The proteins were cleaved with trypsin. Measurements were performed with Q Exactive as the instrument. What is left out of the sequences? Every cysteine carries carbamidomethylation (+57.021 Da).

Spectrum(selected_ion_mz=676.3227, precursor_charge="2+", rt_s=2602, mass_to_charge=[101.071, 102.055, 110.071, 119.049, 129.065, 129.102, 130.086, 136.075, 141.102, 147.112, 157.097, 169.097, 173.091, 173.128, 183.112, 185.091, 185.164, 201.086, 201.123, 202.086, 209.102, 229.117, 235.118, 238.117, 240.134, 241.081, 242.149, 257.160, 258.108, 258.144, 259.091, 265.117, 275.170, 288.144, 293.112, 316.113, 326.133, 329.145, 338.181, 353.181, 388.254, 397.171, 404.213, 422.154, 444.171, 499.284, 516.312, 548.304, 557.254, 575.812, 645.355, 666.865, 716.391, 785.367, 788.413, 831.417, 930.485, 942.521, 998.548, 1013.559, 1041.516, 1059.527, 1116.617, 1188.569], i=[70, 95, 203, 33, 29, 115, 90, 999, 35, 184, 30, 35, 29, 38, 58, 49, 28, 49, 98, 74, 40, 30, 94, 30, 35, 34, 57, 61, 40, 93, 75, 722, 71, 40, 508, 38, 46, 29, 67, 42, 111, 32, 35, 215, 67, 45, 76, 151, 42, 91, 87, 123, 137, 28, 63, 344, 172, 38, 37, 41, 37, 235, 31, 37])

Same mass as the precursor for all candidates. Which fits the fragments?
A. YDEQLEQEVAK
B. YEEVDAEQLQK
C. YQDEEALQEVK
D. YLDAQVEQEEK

Option B. b and y ions matched: 2 for A, 12 for B, 2 for C and 2 for D.

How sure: 0.99
Annotation: Imm-Y at 136.075, a2 at 265.117, b2 at 293.112, y7 at 831.417, y9 at 1059.527, b3 at 422.154, y1 at 147.112, y8 at 930.485, y6 at 716.391, y1-18 at 129.102, y3 at 388.254, internal-EV-28 at 201.123, Imm-E at 102.055, y2-17 at 258.144, y1-17 at 130.086, y5 at 645.355, y4 at 516.312, internal-EE at 259.091, y2 at 275.170, Imm-Q at 101.071, internal-DAEQ at 444.171, y2-18 at 257.160, internal-QL at 242.149, internal-AE at 201.086, y4-17 at 499.284, internal-EQ at 258.108, internal-DAE at 316.113, y9-18 at 1041.516, y10 at 1188.569, internal-EE-18 at 241.081, internal-EV at 229.117, internal-AEQ at 329.145, internal-AE-28 at 173.091